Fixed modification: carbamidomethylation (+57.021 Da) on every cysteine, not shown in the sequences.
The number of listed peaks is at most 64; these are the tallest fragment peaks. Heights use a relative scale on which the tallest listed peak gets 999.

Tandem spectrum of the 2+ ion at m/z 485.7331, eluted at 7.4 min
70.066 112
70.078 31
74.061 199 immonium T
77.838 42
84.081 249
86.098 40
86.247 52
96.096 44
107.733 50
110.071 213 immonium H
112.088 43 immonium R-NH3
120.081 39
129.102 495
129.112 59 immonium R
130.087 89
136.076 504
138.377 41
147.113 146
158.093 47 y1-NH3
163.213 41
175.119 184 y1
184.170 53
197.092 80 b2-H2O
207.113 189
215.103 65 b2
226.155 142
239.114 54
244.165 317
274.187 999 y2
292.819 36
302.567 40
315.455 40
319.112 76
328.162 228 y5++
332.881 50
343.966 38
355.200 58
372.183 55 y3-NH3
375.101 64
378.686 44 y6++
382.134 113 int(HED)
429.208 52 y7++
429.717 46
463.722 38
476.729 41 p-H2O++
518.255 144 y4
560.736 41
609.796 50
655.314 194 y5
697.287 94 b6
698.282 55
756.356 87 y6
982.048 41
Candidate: [+42.0106]-ATTHEDVR [very high]
Mods: acetylation on the N-terminus
Formula: C39H63N13O16
Theoretical neutral mass: 969.4516 Da
Error: +0.1 ppm
Backbone bonds with an ion: 6 of 7
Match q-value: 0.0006
Protein match: DUF6987 domain-containing protein (ASPBRDRAFT_130294, A0A1L9UDQ2)
Species: Aspergillus brasiliensis
Order not shown by the fragments: E5-D6

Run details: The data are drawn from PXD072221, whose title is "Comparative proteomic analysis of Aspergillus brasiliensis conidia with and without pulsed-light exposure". The sample derives from Aspergillus brasiliensis CBS 101740. Sample conditions: strain: CBS 101740; material: conidia; treatment: pulsed light; dose: 1.24 J/cm2. Enzymatic digestion was performed using trypsin. Instrument = Q Exactive HF.